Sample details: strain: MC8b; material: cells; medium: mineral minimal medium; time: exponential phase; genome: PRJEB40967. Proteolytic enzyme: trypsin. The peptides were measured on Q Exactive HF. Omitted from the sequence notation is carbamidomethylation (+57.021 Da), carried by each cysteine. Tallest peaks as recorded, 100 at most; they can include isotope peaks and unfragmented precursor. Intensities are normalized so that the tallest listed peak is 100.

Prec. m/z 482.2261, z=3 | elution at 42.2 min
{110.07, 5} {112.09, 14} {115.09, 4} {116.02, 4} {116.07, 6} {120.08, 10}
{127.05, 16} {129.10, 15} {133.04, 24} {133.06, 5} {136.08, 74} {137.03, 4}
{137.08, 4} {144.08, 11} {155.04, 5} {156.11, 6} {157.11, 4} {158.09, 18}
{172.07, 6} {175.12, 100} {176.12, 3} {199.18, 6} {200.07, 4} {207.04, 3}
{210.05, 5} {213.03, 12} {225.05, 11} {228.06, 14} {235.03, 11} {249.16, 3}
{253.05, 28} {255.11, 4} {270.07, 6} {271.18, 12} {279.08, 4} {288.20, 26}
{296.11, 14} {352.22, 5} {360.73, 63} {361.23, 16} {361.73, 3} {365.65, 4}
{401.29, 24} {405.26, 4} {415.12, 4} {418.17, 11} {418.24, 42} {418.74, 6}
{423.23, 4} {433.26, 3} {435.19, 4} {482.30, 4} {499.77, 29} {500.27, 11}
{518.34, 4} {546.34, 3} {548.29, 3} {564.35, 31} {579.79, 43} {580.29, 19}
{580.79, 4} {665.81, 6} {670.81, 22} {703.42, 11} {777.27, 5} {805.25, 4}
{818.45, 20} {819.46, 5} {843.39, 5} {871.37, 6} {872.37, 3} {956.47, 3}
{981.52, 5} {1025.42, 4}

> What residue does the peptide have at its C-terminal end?
It is arginine (R).

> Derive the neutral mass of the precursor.
1443.656 Da, which is the difference m/z − 1.00728 multiplied by 3.

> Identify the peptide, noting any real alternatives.
NGDCYDRYLIR (very high)

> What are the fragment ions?
112.09 immonium R-NH3
133.04 immonium C(cam)
136.08 immonium Y
137.08 immonium Y M+1
144.08 a2
155.04 b2-NH3
157.11 y1-H2O
158.09 y1-NH3
172.07 b2
175.12 y1
176.12 y1 M+1
270.07 b3-NH3
271.18 y2-NH3
288.20 y2
352.22 y5-NH3(2+)
360.73 y5(2+)
361.23 y5(2+) M+1
361.73 y5(2+) M+2
401.29 y3
418.24 y6(2+)
418.74 y6(2+) M+1
433.26 internal RYL
499.77 y7(2+)
500.27 y7(2+) M+1
546.34 y4-H2O
548.29 internal DRYL
564.35 y4
579.79 y8(2+)
580.29 y8(2+) M+1
580.79 y8(2+) M+2
665.81 y10(2+)
703.42 y5-NH3
818.45 y6-NH3
819.46 y6-NH3 M+1
981.52 y7-NH3

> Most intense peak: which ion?
The peak at m/z 175.12 comes from y1, that is, the last residue (R), charge 1+.

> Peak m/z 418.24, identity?
What appears at m/z 418.24 is y6(2+), namely the last 6 residues (DRYLIR), charge 2+.

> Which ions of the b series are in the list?
b2.

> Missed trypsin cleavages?
After R7; 1 in total.